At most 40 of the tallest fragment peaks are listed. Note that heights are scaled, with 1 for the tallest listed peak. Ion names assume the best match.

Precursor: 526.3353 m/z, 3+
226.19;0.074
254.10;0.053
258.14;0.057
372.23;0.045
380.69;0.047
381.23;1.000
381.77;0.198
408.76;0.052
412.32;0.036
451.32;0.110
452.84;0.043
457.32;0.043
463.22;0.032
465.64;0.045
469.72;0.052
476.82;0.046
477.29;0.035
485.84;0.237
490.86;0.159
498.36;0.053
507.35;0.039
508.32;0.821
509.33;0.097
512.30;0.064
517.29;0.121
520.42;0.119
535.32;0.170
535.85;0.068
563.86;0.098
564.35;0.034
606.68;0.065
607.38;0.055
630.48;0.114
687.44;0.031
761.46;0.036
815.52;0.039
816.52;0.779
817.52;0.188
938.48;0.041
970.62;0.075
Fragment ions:
451.32 y1
226.19 y1 2+
508.32 y2
607.38 y3
761.46 y5
381.23 y5 2+
517.29 b2
630.48 b3
687.44 b4
816.52 b5
408.76 b5 2+
457.32 b6 2+
970.62 b7
485.84 b7 2+
535.32 b8 2+
563.86 b9 2+
476.82 b7-H2O 2+
520.42 parent-H2O 3+
509.33 y2 isotope
817.52 b5 isotope
Assignment: [TMTpro]-VLIGEPGVGK[TMTpro]
Confidence: 99%
Chemical formula: C60[13C]14H127N13[15N]4O19
Precursor mass error: -0.3 ppm
Matched intensity: 78%
Backbone bonds with an ion: 8 of 9
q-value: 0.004
Order not fixed by the main ion series: V1-L2

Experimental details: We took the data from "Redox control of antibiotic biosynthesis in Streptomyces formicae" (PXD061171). Taxon: Streptomyces formicae. Sample conditions: material: whole-cell biomass; medium: SFM agar; time: 5 days growth. Digestion protease: trypsin. For these measurements the instrument was Orbitrap Eclipse and fragmentation was done by CID. MS2 resolution: low (0.5 m/z tolerance).